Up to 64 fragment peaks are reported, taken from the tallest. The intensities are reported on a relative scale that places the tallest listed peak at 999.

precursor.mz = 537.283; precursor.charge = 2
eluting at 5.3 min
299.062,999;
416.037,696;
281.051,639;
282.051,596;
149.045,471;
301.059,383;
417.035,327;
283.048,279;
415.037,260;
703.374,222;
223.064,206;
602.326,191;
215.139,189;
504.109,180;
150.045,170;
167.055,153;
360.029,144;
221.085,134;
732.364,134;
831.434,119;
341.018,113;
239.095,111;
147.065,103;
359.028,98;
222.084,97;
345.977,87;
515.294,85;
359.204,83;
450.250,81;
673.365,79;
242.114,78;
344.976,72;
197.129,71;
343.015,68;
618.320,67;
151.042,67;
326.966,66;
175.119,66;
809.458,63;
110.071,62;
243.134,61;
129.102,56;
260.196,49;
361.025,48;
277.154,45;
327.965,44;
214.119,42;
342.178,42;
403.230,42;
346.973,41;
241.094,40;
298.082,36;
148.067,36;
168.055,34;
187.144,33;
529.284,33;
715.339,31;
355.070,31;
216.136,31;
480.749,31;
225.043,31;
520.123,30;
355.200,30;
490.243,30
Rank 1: EIVNTNVER, favoured
Peaks accounted for: 175.119 y1; 215.139 a2; 243.134 b2; 403.230 y3; 618.320 y5; 715.339 y6-NH3; 732.364 y6; 831.434 y7

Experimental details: The sample analysed here came from Drosophila melanogaster. Experimental condition: material: cells. The peptides come from proteins digested with trypsin. Acquisition details: instrument Q Exactive HF, fragmentation HCD.